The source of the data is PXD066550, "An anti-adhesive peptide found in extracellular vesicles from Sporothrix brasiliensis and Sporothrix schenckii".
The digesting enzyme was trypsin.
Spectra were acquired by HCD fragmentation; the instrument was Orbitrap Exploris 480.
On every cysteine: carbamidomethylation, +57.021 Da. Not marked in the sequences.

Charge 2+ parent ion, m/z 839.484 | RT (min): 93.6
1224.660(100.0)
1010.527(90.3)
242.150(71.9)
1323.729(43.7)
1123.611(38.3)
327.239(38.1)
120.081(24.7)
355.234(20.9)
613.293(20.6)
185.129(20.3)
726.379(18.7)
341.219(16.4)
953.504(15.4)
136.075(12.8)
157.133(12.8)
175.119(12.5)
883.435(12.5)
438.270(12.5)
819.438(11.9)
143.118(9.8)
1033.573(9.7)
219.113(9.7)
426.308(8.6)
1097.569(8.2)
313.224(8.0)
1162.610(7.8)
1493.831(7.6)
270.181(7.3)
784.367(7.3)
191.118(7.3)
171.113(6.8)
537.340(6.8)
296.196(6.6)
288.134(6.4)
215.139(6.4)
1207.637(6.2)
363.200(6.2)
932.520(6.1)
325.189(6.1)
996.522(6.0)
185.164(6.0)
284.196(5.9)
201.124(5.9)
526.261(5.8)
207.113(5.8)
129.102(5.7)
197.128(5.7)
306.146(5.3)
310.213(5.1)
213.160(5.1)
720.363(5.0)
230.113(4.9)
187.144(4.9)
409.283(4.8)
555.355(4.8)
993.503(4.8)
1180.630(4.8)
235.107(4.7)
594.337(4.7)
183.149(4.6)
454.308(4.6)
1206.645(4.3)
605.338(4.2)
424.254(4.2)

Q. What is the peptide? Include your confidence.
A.
* LAGLVTLGNLLSYTSR: 99%

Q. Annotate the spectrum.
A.
m/z 136.075: imm. Y
m/z 143.118: int(GL-CO)
m/z 157.133: a2
m/z 171.113: int(GL)
m/z 175.119: y1
m/z 185.129: b2
m/z 185.164: int(LV-CO)
m/z 187.144: int(TL-CO)
m/z 197.128: int(TL-H2O)
m/z 201.124: int(VT)
m/z 213.160: int(LV)
m/z 215.139: int(TL)
m/z 242.150: b3
m/z 270.181: int(GLV)
m/z 327.239: a4
m/z 341.219: int(NLL)
m/z 355.234: b4
m/z 363.200: y3
m/z 526.261: y4
m/z 537.340: b6-H2O
m/z 555.355: b6
m/z 613.293: y5
m/z 726.379: y6
m/z 953.504: y8
m/z 993.503: y9-NH3
m/z 1010.527: y9
m/z 1123.611: y10
m/z 1206.645: y11-H2O
m/z 1207.637: y11-NH3
m/z 1224.660: y11
m/z 1323.729: y12
m/z 1493.831: y14

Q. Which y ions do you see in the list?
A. y1, y3, y4, y5, y6, y8, y9, y10, y11, y12 and y14.

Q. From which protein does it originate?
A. Cystathionine beta-synthase (CYS4, A0ABP0CNV5, Sporothrix eucalyptigena), residues 414 to 429; it is shared, with other genes numbering 1.

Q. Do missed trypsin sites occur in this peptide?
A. Missed cleavages: none.

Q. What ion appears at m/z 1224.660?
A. m/z 1224.660 is y11: the last 11 residues (TLGNLLSYTSR), charge 1+.